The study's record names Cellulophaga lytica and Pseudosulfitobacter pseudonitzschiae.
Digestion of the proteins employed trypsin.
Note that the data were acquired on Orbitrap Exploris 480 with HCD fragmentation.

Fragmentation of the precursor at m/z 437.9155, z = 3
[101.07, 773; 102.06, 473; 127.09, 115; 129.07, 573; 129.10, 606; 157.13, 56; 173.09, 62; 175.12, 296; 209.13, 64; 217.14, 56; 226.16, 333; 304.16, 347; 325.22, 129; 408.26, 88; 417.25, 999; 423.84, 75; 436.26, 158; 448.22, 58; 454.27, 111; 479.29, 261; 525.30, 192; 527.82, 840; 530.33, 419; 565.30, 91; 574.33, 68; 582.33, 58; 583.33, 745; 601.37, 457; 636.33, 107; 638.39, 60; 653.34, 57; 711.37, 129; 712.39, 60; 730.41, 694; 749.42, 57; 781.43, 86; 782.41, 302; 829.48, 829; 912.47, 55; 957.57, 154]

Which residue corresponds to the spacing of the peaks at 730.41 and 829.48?
The residue mass of valine (V) is 99.07, which matches the gap of 99.07.

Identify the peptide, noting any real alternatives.
1) GAEPKVEALLER: 0.99

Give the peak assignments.
417.25 = y(3) | 527.82 = y(9)^2 | 829.48 = y(7) | 101.07 = a(2) | 583.33 = y(10)-H2O^2 | 730.41 = y(6) | 129.07 = b(2) | 102.06 = imm E | 601.37 = y(5) | 530.33 = y(4) | 304.16 = y(2) | 226.16 = PK internal | 782.41 = b(8) | 175.12 = y(1) | 479.29 = y(8)^2 | 525.30 = PKVEA internal | 957.57 = y(8) | 325.22 = PKV internal | 711.37 = b(7) | 454.27 = EPKV internal | 565.30 = b(6)-NH3 | 209.13 = y(3)^2 | 638.39 = PKVEAL internal | 582.33 = b(6)

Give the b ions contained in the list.
b2, b6, b7 and b8.